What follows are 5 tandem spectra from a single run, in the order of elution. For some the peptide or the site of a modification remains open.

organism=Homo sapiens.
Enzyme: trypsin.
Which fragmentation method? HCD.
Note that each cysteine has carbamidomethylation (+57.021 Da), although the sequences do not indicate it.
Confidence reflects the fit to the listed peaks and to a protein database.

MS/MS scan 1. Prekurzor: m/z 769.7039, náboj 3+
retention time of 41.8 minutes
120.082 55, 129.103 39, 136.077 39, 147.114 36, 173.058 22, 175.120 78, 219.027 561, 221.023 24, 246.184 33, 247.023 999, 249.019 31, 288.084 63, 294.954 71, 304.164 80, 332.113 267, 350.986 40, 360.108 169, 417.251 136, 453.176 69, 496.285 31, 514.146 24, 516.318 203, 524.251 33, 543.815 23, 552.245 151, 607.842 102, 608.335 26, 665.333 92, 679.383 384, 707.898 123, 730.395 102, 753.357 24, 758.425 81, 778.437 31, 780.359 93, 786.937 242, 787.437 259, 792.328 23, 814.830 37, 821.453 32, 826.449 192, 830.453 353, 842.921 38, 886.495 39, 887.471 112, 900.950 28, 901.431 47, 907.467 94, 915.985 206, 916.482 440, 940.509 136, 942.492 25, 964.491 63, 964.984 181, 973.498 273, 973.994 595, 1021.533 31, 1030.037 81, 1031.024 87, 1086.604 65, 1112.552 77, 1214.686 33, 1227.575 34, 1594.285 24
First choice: SCIDGNSGTSIQSLRPHSYVK with an M+1 precursor, 0.80; else SCIDGN[Deamidated]SGTSIQSLRPHSYVK, 0.10
Identified fragments (top candidate): 147.114: y1; 246.184: y2; 496.285: y4; 730.395: y6; 886.495: y7; 1086.604: y9; 543.815: y9(2+); 1214.686: y10; 607.842: y10(2+); 707.898: y12(2+); 758.425: y13(2+); 786.937: y14(2+); 830.453: y15(2+); 887.471: y16(2+); 915.985: y17(2+); 973.498: y18(2+); 1030.037: y19(2+); 129.103: y1-H2O; 821.453: y15-H2O(2+); 907.467: y17-NH3(2+); 964.491: y18-H2O(2+); 964.984: y18-NH3(2+); 1021.533: y19-NH3(2+); 780.359: b15-NH3(2+); 136.077: imm(Y); 787.437: y14(2+) M+1; 916.482: y17(2+) M+1; 973.994: y18(2+) M+1

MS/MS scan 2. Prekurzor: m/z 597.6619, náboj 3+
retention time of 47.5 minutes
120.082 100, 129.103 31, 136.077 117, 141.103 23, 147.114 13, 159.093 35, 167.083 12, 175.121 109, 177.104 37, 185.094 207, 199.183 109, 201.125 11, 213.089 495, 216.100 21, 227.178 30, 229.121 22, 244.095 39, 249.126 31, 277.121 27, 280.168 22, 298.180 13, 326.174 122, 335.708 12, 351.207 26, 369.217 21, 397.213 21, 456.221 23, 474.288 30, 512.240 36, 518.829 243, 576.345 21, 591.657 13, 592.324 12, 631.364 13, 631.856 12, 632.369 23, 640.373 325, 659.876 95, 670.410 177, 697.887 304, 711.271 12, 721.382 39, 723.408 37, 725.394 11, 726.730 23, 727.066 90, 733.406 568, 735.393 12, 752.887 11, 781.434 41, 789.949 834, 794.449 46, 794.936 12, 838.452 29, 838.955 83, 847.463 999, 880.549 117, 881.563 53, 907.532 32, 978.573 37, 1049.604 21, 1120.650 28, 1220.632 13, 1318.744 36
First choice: PDLADQDRPIPVWIR, 0.99
Identified fragments: 175.121: y1; 474.288: y3; 670.410: y5; 335.708: y5(2+); 880.549: y7; 518.829: y8(2+); 576.345: y9(2+); 640.373: y10(2+); 697.887: y11(2+); 733.406: y12(2+); 789.949: y13(2+); 847.463: y14(2+); 213.089: b2; 326.174: b3; 397.213: b4; 512.240: b5; 456.221: b8(2+); 631.364: y10-H2O(2+); 631.856: y10-NH3(2+); 781.434: y13-NH3(2+); 838.452: y14-H2O(2+); 838.955: y14-NH3(2+); 185.094: a2; 298.180: a3; 369.217: a4; 591.657: p-H2O(3+); 201.125: internal-DL-CO; 216.100: internal-DQ-CO; 229.121: internal-DL; 244.095: internal-DQ; 159.093: imm(W)

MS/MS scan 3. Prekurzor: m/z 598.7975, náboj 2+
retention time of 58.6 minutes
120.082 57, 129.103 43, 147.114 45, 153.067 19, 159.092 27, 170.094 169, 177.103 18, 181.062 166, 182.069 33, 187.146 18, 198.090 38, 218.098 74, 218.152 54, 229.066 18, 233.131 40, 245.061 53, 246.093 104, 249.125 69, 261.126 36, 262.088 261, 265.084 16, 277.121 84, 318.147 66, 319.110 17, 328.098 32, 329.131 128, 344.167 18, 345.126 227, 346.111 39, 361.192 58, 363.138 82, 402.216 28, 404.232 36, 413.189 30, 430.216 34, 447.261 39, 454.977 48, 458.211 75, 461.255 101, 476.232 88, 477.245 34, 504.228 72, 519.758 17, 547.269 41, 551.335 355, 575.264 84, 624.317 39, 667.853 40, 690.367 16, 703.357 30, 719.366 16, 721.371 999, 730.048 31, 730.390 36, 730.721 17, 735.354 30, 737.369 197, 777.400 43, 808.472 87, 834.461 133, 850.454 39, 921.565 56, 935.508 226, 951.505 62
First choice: NM[Oxidation]TIPYGWAK, 0.99
Identified fragments: 147.114: y1; 218.152: y2; 404.232: y3; 461.255: y4; 624.317: y5; 721.371: y6; 361.192: y6(2+); 834.461: y7; 935.508: y8; 262.088: b2; 363.138: b3; 129.103: y1-H2O; 198.090: b2-CH4SO; 245.061: b2-NH3; 345.126: b3-H2O; 346.111: b3-NH3; 458.211: b4-H2O; 233.131: internal-PY-CO; 261.126: internal-PY; 318.147: internal-PYG; 504.228: internal-PYGW; 575.264: internal-PYGWA; 159.092: imm(W)

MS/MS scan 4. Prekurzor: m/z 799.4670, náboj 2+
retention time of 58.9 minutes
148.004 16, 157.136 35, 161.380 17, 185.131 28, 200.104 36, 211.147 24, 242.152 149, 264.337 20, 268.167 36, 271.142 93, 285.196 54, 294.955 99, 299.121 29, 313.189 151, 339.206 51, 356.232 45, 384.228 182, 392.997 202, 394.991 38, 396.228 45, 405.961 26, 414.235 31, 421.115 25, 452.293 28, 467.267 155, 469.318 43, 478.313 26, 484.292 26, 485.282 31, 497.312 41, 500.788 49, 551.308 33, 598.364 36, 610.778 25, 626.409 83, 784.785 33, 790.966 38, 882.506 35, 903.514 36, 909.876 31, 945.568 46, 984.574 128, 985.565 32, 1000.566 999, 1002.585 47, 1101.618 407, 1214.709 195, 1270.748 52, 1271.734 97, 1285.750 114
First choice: [Acetyl]-INGGLTSISDLPKLK, 0.60
Identified fragments: 1271.734: y12; 242.152: a2

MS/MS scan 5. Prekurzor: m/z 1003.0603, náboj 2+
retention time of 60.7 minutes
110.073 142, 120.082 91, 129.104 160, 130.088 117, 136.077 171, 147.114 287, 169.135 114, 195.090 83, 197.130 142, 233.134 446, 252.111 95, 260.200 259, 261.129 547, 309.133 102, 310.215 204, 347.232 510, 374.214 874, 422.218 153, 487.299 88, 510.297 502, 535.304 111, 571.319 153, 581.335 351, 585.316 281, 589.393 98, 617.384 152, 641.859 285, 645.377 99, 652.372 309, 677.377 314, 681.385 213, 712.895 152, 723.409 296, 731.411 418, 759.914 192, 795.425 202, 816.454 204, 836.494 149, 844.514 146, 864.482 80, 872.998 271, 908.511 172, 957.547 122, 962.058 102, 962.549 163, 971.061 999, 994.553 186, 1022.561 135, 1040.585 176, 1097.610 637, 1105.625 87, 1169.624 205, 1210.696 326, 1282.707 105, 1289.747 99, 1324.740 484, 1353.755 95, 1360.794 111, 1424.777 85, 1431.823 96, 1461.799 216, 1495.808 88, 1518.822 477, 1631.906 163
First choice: M[Oxidation]ILLGHNLGGFLAAAYSLK, 0.99
Identified fragments: 147.114: y1; 260.200: y2; 347.232: y3; 510.297: y4; 581.335: y5; 652.372: y6; 723.409: y7; 836.494: y8; 1040.585: y10; 1097.610: y11; 1210.696: y12; 1324.740: y13; 1461.799: y14; 1518.822: y15; 759.914: y15(2+); 1631.906: y16; 816.454: y16(2+); 872.998: y17(2+); 261.129: b2; 374.214: b3; 487.299: b4; 681.385: b6; 795.425: b7; 908.511: b8; 1022.561: b10; 1169.624: b11; 585.316: b11(2+); 1282.707: b12; 641.859: b12(2+); 1353.755: b13; 677.377: b13(2+); 1424.777: b14; 712.895: b14(2+); 129.104: y1-H2O; 130.088: y1-NH3; 864.482: y17-NH3(2+); 197.130: b2-CH4SO; 310.215: b3-CH4SO; 617.384: b6-CH4SO; 844.514: b8-CH4SO; 1105.625: b11-CH4SO; 1289.747: b13-CH4SO; 1360.794: b14-CH4SO; 1431.823: b15-CH4SO; 233.134: a2; 971.061: p-CH4SO(2+); 994.553: p-NH3(2+); 195.090: internal-GH; 252.111: internal-HN; 309.133: internal-GHN; 422.218: internal-LGHN; 110.073: imm(H); 120.082: imm(F); 136.077: imm(Y)